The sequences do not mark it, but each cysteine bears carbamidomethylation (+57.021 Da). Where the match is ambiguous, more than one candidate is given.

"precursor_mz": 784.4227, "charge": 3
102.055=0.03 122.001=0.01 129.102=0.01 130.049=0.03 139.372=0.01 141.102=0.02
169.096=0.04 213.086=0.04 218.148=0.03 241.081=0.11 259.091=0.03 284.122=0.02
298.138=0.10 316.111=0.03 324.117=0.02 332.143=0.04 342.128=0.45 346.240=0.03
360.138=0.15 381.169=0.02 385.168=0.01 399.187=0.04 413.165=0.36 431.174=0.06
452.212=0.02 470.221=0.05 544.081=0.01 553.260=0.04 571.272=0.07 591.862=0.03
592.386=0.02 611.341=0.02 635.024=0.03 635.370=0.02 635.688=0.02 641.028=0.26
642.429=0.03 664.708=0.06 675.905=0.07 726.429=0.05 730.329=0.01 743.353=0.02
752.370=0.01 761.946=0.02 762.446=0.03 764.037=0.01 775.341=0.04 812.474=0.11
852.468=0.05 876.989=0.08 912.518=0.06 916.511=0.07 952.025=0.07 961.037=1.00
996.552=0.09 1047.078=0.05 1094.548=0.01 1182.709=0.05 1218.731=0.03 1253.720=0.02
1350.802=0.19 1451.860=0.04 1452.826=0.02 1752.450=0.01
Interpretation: (ac)-SETAPAETATPAPVEKSPAKKKA, almost certain, 99%
Elemental formula: C102H171N27O36; Explained intensity: 80%; Bonds covered: 14 of 22; From protein: Histone H1.5 (H1-5, P16401); Location: 2-24; Organism: Homo sapiens; Observed mass: 2350.246 Da
Ion assignments:
y2: 218.15
y3: 346.24
y6: 642.43
y11: 1182.71
y11²⁺: 591.86
y13: 1350.80
y13²⁺: 675.91
y14: 1451.86
y14²⁺: 726.43
y15²⁺: 761.95
y16²⁺: 812.47
y17²⁺: 876.99
y18²⁺: 912.52
y19²⁺: 961.04
y20²⁺: 996.55
y20³⁺: 664.71
y21²⁺: 1047.08
b1: 130.05
b2: 259.09
b3: 360.14
b4: 431.17
y19-H2O²⁺: 952.03
b2-H2O: 241.08
b3-H2O: 342.13
b4-H2O: 413.17
a1: 102.06
a3: 332.14
internal AP-CO: 141.10
internal AP: 169.10
internal PAE: 298.14
internal ETAP: 399.19
internal PAETA: 470.22
internal PAETAT: 571.27
y15²⁺ 13C: 762.45

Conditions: Organism: Homo sapiens. Precursors were fragmented using HCD.